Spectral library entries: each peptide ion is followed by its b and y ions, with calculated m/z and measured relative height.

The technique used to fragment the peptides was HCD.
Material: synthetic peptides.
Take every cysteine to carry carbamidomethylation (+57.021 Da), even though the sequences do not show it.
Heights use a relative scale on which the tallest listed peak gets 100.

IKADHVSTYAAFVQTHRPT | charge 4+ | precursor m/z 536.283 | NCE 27
120.07, 7 <y1>
217.12, 15 <y2>
242.19, 6 <b2>
255.64, 5 <y4++>
283.16, 13 <b5++>
306.17, 6 <y5++>
313.22, 1 <b3>
332.69, 19 <b6++>
370.20, 7 <y6++>
373.22, 11 <y3>
376.21, 14 <b7++>
419.73, 11 <y7++>
426.73, 5 <b8++>
428.25, 2 <b4>
430.89, 3 <y11+++>
464.57, 1 <y12+++>
493.26, 16 <y8++>
508.26, 14 <b9++>
510.28, 21 <y4>
528.78, 20 <y9++>
543.78, 16 <b10++>
564.30, 33 <y10++>
565.31, 47 <b5>
572.29, 13 <y15+++>
579.30, 34 <b11++>
610.64, 5 <y16+++>
611.33, 40 <y5>
634.31, 100 <y17+++>
642.67, 2 <b17+++>
645.83, 24 <y11++>
652.84, 23 <b12++>
664.38, 5 <b6>
677.01, 69 <y18+++>
696.36, 26 <y12++>
702.37, 7 <b13++>
739.38, 34 <y6>
739.87, 63 <y13++>
751.41, 2 <b7>
789.41, 7 <y14++>
838.45, 12 <y7>
852.46, 3 <b8>
857.94, 1 <y15++>
985.52, 6 <y8>
1015.52, 1 <b9>
1056.56, 5 <y9>
1157.59, 5 <b11>
1290.66, 1 <y11>
1304.66, 1 <b12>

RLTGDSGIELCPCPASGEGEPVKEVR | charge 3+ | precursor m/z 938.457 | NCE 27
175.12, 9 <y1>
274.19, 19 <y2>
364.23, 18 <y6++>
400.72, 6 <b8++>
403.23, 9 <y3>
457.26, 12 <y8++>
465.24, 21 <b9++>
521.78, 27 <y9++>
531.32, 7 <y4>
543.29, 19 <b5>
550.29, 7 <y10++>
593.81, 17 <y11++>
601.80, 16 <b11++>
630.32, 4 <b6>
677.85, 67 <y13++>
687.34, 8 <b7>
727.45, 29 <y6>
730.34, 10 <b13++>
757.87, 5 <y14++>
778.86, 3 <b14++>
800.43, 28 <b8>
806.39, 88 <y15++>
814.38, 6 <b15++>
856.49, 4 <y7>
886.41, 24 <y16++>
913.51, 21 <y8>
929.47, 75 <b9>
942.95, 7 <y17++>
1042.55, 68 <y9>
1043.96, 4 <b20++>
1099.57, 32 <y10>
1136.04, 13 <y21++>
1186.61, 32 <y11>
1202.58, 100 <b11>
1257.64, 9 <y12>
1270.59, 13 <b24++>
1320.13, 5 <b25++>
1354.70, 71 <y13>
1459.67, 24 <b13>
1514.73, 8 <y14>
1611.78, 35 <y15>
1627.76, 5 <b15>
1771.81, 3 <y16>

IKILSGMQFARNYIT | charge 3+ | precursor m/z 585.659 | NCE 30
120.07, 84 <y1>
233.15, 10 <y2>
242.19, 35 <b2>
355.27, 27 <b3>
372.23, 2 <b7++>
436.26, 6 <b8++>
468.35, 12 <b4>
555.39, 5 <b5>
612.41, 9 <b6>
623.36, 8 <b11++>
666.36, 8 <y5>
680.38, 100 <b12++>
737.39, 17 <y6>
743.45, 14 <b7>
761.91, 80 <b13++>
818.46, 16 <b14++>
871.51, 8 <b8>
884.46, 19 <y7>
1012.52, 4 <y8>

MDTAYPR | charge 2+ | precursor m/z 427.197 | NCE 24
175.12, 4 <y1>
247.07, 46 <b2>
253.64, 1 <y4++>
272.17, 19 <y2>
304.16, 4 <y5++>
348.12, 10 <b3>
361.68, 1 <y6++>
419.16, 2 <b4>
435.24, 39 <y3>
506.27, 39 <y4>
582.22, 1 <b5>
607.32, 100 <y5>
722.35, 83 <y6>